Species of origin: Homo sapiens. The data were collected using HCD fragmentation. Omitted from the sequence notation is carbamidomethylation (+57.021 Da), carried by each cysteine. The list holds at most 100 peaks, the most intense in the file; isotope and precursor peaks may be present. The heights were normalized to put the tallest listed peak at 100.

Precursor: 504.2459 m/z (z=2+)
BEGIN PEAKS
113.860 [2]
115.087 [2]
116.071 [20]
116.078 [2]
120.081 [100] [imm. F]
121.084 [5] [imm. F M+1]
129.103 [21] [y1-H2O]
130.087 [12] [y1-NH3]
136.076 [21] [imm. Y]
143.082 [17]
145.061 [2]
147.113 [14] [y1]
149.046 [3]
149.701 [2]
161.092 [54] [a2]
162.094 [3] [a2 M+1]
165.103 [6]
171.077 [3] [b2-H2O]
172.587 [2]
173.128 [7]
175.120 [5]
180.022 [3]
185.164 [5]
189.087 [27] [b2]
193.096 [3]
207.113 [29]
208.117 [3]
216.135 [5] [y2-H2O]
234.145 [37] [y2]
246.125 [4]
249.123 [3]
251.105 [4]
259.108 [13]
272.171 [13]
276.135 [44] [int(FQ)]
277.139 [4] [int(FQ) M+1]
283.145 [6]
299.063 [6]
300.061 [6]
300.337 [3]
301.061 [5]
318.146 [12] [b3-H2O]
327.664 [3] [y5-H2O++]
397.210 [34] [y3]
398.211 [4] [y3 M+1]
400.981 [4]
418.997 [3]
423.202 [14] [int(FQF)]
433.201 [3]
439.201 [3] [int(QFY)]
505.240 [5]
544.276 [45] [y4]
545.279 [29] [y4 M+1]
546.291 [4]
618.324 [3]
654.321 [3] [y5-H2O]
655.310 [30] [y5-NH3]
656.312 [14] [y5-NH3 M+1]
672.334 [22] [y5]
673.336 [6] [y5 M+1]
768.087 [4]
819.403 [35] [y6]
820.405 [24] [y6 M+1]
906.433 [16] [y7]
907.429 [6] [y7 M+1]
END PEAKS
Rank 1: TSFQFYSK - very strong
PTMs: none; Calculated mass: 1006.4760 Da; Precursor mass error: +1.2 ppm; Bonds covered: 7 of 7; Measured neutral mass: 1006.477 Da